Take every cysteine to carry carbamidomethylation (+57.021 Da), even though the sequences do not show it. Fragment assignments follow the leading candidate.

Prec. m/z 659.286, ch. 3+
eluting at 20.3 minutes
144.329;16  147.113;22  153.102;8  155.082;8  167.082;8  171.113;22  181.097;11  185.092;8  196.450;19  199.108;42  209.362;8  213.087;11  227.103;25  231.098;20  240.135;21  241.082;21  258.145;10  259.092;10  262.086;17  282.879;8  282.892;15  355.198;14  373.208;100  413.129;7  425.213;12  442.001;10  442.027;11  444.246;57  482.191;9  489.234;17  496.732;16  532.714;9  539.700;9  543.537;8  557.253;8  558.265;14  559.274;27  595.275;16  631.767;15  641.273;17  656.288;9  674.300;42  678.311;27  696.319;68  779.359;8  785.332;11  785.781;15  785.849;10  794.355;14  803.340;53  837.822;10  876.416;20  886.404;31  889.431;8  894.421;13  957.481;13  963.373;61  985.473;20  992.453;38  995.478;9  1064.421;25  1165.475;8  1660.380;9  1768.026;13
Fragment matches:
* 147.113 = y1
* 373.208 = y3
* 444.246 = y4
* 559.274 = y5
* 674.300 = y6
* 803.340 = y7
* 963.373 = y8
* 482.191 = y8^2
* 1064.421 = y9
* 532.714 = y9^2
* 1165.475 = y10
* 631.767 = y11^2
* 259.092 = b2
* 258.145 = y2-H2O
* 355.198 = y3-H2O
* 656.288 = y6-H2O
* 785.332 = y7-H2O
* 241.082 = b2-H2O
* 595.275 = b5-H2O
* 696.319 = b6-H2O
* 794.355 = b7-NH3
* 894.421 = b8-H2O
* 995.478 = b9-H2O
* 231.098 = a2
* 171.113 = int(PT-CO)
* 181.097 = int(PT-H2O)
* 199.108 = int(PT)
* 227.103 = int(PE)
* 262.086 = int(TC)
Shortlist:
  EEEKPTPTTCEDDAPEK: 99%
PTMs: only the fixed ones | Share of listed intensity explained: 61% | Backbone bonds with an ion: 11 of 16 | Source protein: DnaJ homolog subfamily C member 21 (DNAJC21, A0A671X8T3) | Residues: 422-438 | Neutral mass: 1974.836 Da | Residues whose order the peaks leave open: E3-T6, P15-E16

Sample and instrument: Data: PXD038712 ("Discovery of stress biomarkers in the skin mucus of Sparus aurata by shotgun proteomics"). The biological material was derived from Sparus aurata. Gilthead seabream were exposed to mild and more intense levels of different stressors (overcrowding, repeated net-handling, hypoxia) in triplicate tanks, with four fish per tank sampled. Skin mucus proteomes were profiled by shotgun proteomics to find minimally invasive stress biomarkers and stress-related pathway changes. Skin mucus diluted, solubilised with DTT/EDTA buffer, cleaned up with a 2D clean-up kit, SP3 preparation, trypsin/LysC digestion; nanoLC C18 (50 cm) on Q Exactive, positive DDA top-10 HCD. Recorded for this sample: material: skin mucus; treatment: hypoxia. Digestion of the proteins employed trypsin. Instrument for these spectra: Q Exactive.